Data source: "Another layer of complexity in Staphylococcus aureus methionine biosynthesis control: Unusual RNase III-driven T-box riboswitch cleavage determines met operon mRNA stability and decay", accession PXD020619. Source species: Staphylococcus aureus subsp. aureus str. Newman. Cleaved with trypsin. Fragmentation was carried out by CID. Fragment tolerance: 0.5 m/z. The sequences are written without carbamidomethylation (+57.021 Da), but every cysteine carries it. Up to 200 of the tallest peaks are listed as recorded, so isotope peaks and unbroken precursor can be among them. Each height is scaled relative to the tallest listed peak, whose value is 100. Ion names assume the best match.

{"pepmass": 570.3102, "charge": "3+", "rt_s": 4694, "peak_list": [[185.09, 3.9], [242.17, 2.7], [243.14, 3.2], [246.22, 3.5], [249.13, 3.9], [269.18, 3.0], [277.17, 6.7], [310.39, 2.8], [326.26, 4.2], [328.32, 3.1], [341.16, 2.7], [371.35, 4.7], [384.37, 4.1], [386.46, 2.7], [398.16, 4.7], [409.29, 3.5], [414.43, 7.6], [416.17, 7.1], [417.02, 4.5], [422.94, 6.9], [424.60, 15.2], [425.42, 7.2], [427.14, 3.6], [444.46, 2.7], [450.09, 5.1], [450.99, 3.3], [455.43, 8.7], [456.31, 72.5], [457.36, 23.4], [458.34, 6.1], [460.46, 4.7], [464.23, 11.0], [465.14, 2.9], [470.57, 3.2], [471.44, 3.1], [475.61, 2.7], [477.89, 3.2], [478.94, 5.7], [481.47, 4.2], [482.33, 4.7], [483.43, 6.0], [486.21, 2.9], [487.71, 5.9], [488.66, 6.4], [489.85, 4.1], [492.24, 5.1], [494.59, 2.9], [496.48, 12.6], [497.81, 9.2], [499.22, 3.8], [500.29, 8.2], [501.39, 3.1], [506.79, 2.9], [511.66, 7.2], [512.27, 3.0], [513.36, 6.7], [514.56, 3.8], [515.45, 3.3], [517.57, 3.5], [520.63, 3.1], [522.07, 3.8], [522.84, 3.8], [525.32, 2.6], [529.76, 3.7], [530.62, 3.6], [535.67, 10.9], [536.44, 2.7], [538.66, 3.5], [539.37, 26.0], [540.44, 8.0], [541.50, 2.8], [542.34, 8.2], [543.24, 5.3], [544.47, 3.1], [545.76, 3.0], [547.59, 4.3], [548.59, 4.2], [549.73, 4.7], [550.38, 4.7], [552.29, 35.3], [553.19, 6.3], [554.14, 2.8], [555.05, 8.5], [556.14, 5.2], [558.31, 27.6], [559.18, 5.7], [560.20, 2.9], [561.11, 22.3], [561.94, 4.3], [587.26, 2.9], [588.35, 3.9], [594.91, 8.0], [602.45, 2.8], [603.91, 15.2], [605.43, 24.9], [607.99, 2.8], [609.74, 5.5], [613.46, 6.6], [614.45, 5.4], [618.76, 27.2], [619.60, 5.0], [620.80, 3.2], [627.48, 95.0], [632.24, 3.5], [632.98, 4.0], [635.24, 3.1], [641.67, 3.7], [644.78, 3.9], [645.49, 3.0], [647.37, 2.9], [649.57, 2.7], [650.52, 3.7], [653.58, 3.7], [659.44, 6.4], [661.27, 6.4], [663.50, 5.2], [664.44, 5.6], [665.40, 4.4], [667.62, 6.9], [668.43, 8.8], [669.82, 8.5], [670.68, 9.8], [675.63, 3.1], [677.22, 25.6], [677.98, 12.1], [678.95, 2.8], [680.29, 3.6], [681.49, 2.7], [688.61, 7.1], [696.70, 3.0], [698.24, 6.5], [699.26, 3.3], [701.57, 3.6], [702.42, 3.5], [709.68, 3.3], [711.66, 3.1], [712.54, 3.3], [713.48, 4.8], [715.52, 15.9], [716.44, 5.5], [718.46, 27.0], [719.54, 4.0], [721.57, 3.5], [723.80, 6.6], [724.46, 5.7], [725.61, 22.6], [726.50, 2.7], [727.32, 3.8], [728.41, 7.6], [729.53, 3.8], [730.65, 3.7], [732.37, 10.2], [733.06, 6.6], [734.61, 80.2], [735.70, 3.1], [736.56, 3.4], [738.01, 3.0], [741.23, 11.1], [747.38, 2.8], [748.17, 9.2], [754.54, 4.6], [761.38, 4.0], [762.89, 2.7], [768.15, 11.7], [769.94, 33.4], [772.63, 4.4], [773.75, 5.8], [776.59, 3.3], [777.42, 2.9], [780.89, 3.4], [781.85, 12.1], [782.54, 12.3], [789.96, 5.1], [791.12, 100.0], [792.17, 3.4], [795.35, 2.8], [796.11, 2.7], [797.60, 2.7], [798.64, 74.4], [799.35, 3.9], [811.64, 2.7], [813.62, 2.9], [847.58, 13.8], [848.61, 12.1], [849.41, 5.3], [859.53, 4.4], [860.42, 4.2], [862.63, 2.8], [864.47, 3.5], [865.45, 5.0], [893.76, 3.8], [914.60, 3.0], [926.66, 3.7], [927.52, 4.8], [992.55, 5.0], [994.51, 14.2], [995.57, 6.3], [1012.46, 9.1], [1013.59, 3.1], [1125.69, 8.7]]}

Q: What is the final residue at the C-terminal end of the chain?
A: Lysine, symbol K.

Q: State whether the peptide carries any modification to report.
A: Modifications to report: none.

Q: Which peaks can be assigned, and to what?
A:
246.22 → y2
371.35 → b3
424.60 → y7²⁺
456.31 → y4
457.36 → y4 13C
496.48 → b8²⁺
497.81 → y8²⁺
500.29 → b4
501.39 → b4 13C
605.43 → y10²⁺
627.48 → b10²⁺
669.82 → y11²⁺
715.52 → b6
716.44 → b6 13C
718.46 → y6
719.54 → y6 13C
725.61 → y12-H2O²⁺
732.37 → b12²⁺
734.61 → y12²⁺
781.85 → b13²⁺ or y13-H2O²⁺
791.12 → y13²⁺
847.58 → y7
994.51 → y8
995.57 → y8 13C

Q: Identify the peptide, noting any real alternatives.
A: KIEESKFEFDPLVK - confident, 99%